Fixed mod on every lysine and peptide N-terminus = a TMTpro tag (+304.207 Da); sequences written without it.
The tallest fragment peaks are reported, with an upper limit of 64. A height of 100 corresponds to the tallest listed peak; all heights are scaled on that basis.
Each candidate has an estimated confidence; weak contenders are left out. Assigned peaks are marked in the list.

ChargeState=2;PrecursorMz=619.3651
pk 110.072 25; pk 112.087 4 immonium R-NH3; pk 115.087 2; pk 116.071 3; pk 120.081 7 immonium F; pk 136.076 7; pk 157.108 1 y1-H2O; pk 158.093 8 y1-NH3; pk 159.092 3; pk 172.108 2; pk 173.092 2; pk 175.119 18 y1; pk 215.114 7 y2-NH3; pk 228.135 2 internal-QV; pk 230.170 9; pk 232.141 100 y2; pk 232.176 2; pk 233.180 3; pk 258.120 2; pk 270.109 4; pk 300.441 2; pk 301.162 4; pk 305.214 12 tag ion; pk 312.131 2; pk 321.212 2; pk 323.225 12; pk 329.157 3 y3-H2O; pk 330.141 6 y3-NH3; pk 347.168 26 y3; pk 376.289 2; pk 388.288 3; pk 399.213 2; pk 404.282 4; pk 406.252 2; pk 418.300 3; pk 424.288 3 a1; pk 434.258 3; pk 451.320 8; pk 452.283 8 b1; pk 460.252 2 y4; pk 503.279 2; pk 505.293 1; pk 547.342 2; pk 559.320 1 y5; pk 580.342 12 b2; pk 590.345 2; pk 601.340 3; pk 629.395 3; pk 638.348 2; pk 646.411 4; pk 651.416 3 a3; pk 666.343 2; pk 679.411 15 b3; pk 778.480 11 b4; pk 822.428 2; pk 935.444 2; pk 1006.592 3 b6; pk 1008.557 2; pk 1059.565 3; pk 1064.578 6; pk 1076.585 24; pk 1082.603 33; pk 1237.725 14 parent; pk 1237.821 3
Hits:
1) FQVVIN(deam)GR (0.99)
PTMs: deamidation on N6; Chemical formula: C50[13C]7H93N13[15N]2O15; Calculated mass: 1236.7151 Da; Share of listed intensity explained: 56%; Bond coverage: 7 of 7; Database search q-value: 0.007; Measured neutral mass: 1236.716 Da; Residues whose order the peaks leave open: none

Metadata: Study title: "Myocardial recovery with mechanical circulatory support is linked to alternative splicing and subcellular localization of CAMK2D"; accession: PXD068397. Source organism: Homo sapiens. The digesting enzyme was trypsin. Spectra were acquired on Q Exactive HF-X. Multiply charged fragments may be listed at their singly charged m/z, since the data were charge-deconvoluted.